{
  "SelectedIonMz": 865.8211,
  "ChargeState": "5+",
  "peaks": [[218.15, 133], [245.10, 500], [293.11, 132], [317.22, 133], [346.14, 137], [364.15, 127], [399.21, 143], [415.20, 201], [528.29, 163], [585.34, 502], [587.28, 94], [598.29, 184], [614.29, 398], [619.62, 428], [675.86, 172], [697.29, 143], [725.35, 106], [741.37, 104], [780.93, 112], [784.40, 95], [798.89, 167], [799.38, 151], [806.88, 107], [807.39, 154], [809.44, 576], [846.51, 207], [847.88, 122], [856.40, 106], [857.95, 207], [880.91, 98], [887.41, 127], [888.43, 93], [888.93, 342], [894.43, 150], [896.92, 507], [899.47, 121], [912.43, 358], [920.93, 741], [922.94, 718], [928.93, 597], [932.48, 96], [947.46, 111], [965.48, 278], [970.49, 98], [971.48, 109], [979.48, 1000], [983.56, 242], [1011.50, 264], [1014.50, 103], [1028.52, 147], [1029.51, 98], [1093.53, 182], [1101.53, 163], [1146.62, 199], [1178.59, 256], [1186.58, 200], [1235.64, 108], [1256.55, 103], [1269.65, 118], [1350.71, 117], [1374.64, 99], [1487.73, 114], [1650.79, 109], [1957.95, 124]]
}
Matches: {"AFVTHGGANGVYEAIYHGIPM[Oxidation]IGIPMFGEQHDNIAHM[Oxidation]VAK": "uncertain, 60%", "AFVTHGGANGVYEAIYHGIPMIGIPM[Oxidation]FGEQHDNIAHM[Oxidation]VAK": "outside chance, 25%", "AFVTHGGANGVYEAIYHGIPM[Oxidation]IGIPM[Oxidation]FGEQHDNIAHMVAK": "outside chance, 5%"}
The site of the modification is ambiguous.
Marked peaks for the first candidate:
218.15  y_2
317.22  y_3
346.14  YEA-H2O internal
364.15  YEA internal
415.20  GIPM[Oxidation] internal
614.29  y_16^3
741.37  b_8
806.88  y_14^2
888.93  y_16-CH4SO^2
894.43  b_17^2
899.47  y_8
912.43  b_10
920.93  y_16^2
922.94  b_18^2
970.49  b_19-H2O^2
979.48  b_19^2
1011.50  b_11
1014.50  y_9
1101.53  b_21^2
1186.58  b_23^2
1374.64  b_14
1487.73  b_15
1650.79  b_16
1957.95  b_19

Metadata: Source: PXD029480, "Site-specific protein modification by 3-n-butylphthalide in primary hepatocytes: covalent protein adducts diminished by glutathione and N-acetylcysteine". The sample was obtained from Rattus norvegicus. Enzyme used for proteolysis: trypsin. Data were collected on Q Exactive HF-X.